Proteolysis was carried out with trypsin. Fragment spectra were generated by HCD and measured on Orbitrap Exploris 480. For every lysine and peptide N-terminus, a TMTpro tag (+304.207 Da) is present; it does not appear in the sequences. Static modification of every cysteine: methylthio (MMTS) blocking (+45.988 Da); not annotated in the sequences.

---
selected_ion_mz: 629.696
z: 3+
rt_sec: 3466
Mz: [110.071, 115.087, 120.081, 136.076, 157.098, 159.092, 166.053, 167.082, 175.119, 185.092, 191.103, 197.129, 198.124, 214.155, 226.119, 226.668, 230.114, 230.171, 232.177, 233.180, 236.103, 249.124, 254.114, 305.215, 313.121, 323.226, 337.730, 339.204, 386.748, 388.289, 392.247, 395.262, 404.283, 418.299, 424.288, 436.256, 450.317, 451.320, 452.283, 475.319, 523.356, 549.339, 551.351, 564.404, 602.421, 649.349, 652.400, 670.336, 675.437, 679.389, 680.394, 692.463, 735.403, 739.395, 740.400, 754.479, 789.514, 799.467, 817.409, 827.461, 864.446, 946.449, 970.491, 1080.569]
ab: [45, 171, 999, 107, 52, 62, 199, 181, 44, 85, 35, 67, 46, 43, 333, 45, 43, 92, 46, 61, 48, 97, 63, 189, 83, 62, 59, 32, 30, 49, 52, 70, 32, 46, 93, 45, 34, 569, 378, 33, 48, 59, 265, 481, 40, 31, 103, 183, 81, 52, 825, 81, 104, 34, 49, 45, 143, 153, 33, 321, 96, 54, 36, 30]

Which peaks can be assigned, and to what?
mz,ion
451.320,y1
564.404,y2
692.463,y3
789.514,y4
395.262,y4²⁺
452.283,b1
551.351,b2
680.394,b3
827.461,b4
675.437,y3-NH3
386.748,y4-NH3²⁺
1080.569,b7-H2O
424.288,a1
523.356,a2
652.400,a3
799.467,a4
157.098,internal PS-CO
167.082,internal PS-H2O
185.092,internal PS
198.124,internal PQ-CO
226.119,internal PQ
339.204,internal PQL
120.081,immonium F
305.215,whole tag

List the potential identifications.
{"FVEFPSSPQLK": "99%"}